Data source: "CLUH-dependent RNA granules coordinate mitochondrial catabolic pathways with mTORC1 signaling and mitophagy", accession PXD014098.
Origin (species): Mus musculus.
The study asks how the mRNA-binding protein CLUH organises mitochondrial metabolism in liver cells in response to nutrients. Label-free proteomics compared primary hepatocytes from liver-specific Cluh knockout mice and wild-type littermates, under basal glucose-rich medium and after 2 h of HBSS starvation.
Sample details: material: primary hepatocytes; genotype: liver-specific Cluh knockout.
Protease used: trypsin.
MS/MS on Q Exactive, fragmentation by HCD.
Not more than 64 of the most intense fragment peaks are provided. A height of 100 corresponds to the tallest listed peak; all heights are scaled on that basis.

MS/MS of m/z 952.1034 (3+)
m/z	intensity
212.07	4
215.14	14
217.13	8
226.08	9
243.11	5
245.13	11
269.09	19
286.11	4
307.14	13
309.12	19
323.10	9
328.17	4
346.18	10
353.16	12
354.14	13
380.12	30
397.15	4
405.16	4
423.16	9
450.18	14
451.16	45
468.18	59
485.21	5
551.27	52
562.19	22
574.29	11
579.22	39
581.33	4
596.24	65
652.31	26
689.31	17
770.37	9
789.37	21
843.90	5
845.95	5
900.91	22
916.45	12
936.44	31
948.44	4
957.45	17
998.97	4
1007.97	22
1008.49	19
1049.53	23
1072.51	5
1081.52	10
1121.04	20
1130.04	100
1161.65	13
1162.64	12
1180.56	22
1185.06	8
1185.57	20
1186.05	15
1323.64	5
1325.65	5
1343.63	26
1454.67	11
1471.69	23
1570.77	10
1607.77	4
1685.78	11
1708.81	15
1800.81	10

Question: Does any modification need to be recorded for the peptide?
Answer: Yes, namely cyclisation to pyroglutamate on the N-terminus and carbamidomethylation on C23.

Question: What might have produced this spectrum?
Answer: [Gln->pyro-Glu]-QAGNNQPFTLDDVQYMIFHTPFC[Carbamidomethyl]K
Match probability: 99%
Next best: nothing close

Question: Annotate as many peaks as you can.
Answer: 215.14 = internal-TL, 217.13 = internal-PF-28, 243.11 = internal-NQ, 245.13 = internal-PF, 286.11 = internal-GNN, 307.14 = y2, 328.17 = internal-PFT-18, 346.18 = internal-PFT, 354.14 = b4, 405.16 = internal-PFC[Carbamidomethyl], 450.18 = b5-18, 451.16 = b5-17, 468.18 = b5, 551.27 = y4, 574.29 = internal-PFTLD, 579.22 = b6-17, 596.24 = b6, 652.31 = y5, 789.37 = y6, 900.91 = y14^2+, 936.44 = y7, 948.44 = y15-18^2+, 957.45 = y15^2+, 998.97 = y16-18^2+, 1007.97 = y16^2+, 1049.53 = y8, 1072.51 = y17-18^2+, 1081.52 = y17^2+, 1121.04 = y18-18^2+, 1130.04 = y18^2+, 1180.56 = y9, 1185.06 = y19-18^2+, 1185.57 = y19-17^2+, 1343.63 = y10, 1454.67 = y11-17, 1471.69 = y11, 1570.77 = y12, 1685.78 = y13, 1800.81 = y14

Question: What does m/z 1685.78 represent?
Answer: The ion y13 gives the peak at m/z 1685.78; it corresponds to the last 13 residues (DVQYMIFHTPFCK), charge 1+.

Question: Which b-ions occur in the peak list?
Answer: b4, b5 and b6.